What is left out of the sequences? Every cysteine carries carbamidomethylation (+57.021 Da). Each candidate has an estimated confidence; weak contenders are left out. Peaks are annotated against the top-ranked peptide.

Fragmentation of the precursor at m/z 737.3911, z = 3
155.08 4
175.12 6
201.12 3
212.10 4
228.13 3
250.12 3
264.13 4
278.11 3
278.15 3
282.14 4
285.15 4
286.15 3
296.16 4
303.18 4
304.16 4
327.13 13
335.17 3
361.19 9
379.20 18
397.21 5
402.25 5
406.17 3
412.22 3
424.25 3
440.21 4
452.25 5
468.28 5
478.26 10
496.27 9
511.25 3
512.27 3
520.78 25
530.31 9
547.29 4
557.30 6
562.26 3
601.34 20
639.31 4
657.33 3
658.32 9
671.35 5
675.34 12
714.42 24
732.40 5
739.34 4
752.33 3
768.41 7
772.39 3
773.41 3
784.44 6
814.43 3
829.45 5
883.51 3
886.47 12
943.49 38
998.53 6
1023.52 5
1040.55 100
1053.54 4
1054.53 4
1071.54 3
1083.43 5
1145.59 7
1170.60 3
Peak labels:
- y10+, 1040.55
- y9+, 943.49
- y10++, 520.78
- y6+, 714.42
- y5+, 601.34
- int(PGGD), 327.13
- b6+, 675.34
- y8+, 886.47
- b6-NH3+, 658.32
- y4+, 530.31
- int(PPTTV), 496.27
- y15++, 768.41
- y1+, 175.12
- int(PPTT), 397.21
- y7+, 829.45
- y3+, 402.25
- y10-NH3+, 1023.52
- int(PG), 155.08
- int(GIN), 285.15
- b10-H2O+, 1053.54
- b5+, 547.29
- b10-NH3+, 1054.53
- y2+, 303.18
- int(PPT), 296.16
- int(PGGDL), 440.21
- int(PGG), 212.10
- int(IN), 228.13
- b7+, 772.39
- y2-NH3+, 286.15
- int(NYQ), 406.17
- int(PGGDLA), 511.25
- b6-H2O+, 657.33
- b10+, 1071.54
- int(PPT-H2O), 278.15
- int(NY-CO), 250.12
- y10-NH3++, 512.27
- int(TV), 201.12
- int(NY), 278.11
Ranking:
  VGINYQPPTTVPGGDLAQVQR (confident)
Mods: none
Formula: C97H156N28O31
Error: +1.1 ppm
Intensity explained: 74%
Cleavages seen: 14 of 20
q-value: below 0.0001
Protein's organism: Mytilus edulis

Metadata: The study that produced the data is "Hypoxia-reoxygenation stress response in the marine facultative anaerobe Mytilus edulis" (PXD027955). Organism: Mytilus edulis. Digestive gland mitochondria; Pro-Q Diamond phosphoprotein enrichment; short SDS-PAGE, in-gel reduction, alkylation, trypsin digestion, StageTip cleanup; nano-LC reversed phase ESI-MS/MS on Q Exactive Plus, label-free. Conditions of this sample: material: digestive gland mitochondria; extract: phosphoprotein enrichment; treatment: hypoxia-reoxygenation (10 min anoxia, 15 min reoxygenation). The peptides result from digestion with trypsin.